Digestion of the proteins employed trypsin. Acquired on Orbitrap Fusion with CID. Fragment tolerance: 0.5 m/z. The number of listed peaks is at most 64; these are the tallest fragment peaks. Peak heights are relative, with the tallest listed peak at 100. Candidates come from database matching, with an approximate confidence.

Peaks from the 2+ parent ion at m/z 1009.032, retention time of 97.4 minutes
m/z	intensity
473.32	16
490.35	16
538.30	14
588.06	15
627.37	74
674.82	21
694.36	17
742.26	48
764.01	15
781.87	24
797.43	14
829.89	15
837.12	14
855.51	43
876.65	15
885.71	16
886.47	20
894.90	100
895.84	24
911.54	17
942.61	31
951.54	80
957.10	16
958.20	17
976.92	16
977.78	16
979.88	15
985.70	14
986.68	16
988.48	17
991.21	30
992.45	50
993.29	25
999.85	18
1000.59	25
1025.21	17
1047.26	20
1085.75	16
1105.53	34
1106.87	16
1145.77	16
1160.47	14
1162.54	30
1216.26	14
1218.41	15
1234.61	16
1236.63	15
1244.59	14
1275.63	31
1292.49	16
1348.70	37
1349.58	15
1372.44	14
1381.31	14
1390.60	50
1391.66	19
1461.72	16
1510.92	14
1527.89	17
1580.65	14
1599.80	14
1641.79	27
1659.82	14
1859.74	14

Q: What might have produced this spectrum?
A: DLPETLNELHLDHNK[+229.1629], probability 0.99

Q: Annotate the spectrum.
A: y13^2 894.90 | y14^2 951.54 | y3 627.37 | y6 992.45 | b12 1390.60 | y4 742.26 | y5 855.51 | y9 1348.70 | y7 1105.53 | y14-18^2 942.61 | b11 1275.63 | b10 1162.54 | b14 1641.79 | y6 13C 993.29 | y11^2 781.87 | y9^2 674.82 | b12 13C 1391.66 | parent-18^2 999.85 | y2-17 473.32 | y2 490.35 | y8 1234.61 | y10 1461.72 | y9 13C 1349.58 | b5-18 538.30

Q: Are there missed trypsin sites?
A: None.